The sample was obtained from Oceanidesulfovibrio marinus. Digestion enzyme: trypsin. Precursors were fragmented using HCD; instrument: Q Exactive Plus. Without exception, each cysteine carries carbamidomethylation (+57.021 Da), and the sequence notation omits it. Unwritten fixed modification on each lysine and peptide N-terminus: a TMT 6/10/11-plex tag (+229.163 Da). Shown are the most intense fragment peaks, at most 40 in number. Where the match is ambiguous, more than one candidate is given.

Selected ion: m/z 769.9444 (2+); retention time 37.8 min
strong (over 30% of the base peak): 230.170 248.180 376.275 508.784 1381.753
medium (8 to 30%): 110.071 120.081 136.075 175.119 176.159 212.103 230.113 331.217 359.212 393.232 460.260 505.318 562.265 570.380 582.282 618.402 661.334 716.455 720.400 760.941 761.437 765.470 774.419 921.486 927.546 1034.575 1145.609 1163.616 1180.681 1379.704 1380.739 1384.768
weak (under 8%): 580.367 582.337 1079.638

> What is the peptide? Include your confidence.
#1 ETSNIFLEK (almost certain, 99%)

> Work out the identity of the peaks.
230.170 whole tag, 376.275 y1, 359.212 b1, 505.318 y2, 765.470 y4, 774.419 b5, 761.437 prec-NH3^2, 661.334 b4, 760.941 prec-H2O^2, 921.486 b6, 1163.616 b8, 618.402 y3, 1034.575 b7, 120.081 imm. F, 331.217 a1, 1180.681 y8, 1145.609 b8-H2O, 460.260 b2, 1079.638 y7